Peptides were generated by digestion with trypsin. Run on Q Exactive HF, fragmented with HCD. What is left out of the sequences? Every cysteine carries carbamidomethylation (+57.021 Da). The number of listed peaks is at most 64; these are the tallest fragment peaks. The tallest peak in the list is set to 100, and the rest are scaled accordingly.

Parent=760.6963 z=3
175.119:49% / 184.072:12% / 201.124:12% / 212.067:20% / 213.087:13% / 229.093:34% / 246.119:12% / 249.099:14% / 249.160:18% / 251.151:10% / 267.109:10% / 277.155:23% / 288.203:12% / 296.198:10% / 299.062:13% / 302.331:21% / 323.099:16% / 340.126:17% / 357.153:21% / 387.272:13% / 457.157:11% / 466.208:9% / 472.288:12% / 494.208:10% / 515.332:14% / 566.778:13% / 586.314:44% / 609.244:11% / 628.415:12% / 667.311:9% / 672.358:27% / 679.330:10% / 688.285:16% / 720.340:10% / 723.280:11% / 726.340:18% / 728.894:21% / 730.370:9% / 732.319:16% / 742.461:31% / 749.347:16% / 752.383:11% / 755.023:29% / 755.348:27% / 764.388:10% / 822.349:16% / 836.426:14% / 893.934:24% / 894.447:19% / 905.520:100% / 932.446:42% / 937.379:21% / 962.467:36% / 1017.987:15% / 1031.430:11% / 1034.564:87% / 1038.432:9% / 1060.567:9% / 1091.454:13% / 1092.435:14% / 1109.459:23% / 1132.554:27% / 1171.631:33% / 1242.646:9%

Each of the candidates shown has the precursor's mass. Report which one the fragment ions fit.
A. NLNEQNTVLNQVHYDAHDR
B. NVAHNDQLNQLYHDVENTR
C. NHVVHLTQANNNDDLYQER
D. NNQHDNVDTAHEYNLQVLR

NNQHDNVDTAHEYNLQVLR (D).

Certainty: high, 99%
Interpreted peaks: y1 = 175.119, b2-NH3 = 212.067, b2 = 229.093, HE-H2O internal = 249.099, HE internal = 267.109, y2 = 288.203, b3-NH3 = 340.126, b3 = 357.153, y3 = 387.272, HDNV internal = 466.208, b4 = 494.208, y4 = 515.332, y9(2+) = 586.314, b5 = 609.244, y5 = 628.415, y11(2+) = 672.358, b12(2+) = 688.285, b6 = 723.280, y6 = 742.461, parent-NH3(3+) = 755.023, b7 = 822.349, y14(2+) = 836.426, y15(2+) = 893.934, y7 = 905.520, b8 = 937.379, y16(2+) = 962.467, y17-NH3(2+) = 1017.987, y8 = 1034.564, b9 = 1038.432, b10-H2O = 1091.454, b10-NH3 = 1092.435, b10 = 1109.459, y9 = 1171.631, y10 = 1242.646